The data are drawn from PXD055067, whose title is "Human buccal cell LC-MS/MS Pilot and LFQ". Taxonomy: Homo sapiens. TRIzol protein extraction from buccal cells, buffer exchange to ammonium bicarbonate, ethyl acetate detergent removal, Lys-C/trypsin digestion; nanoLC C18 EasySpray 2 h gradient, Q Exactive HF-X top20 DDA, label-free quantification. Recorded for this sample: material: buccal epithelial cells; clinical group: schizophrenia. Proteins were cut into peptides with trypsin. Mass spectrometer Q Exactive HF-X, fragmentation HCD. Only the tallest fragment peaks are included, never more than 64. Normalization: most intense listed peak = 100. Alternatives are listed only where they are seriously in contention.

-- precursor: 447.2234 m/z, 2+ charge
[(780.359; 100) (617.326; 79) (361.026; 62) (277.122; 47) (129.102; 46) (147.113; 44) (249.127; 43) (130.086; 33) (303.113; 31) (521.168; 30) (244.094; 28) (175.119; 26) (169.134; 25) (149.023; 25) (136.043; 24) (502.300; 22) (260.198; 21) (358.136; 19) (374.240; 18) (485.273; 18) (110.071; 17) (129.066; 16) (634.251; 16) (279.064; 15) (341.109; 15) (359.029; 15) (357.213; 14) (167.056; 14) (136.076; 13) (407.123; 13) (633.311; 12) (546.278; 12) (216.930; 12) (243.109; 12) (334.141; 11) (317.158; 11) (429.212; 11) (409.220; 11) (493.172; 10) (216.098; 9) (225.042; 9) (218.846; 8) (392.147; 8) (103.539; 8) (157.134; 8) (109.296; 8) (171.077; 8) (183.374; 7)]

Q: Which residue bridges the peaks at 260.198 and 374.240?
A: The match is asparagine (N): gap 114.042, residue mass 114.043.

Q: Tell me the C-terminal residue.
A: That is lysine (K).

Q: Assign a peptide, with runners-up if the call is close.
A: LM[+31.9898]DQNLK (probable, 90%)

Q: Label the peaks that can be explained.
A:
129.10 → y1-H2O
130.09 → y1-NH3
147.11 → y1
216.10 → internal DQ-CO
243.11 → internal QN
244.09 → internal DQ
249.13 → a2
260.20 → y2
277.12 → b2
279.06 → internal M[+31.9898]D
357.21 → y3-NH3
358.14 → internal DQN
374.24 → y3
392.15 → b3
407.12 → internal M[+31.9898]DQ
485.27 → y4-NH3
502.30 → y4
521.17 → internal M[+31.9898]DQN
617.33 → y5
634.25 → b5
780.36 → y6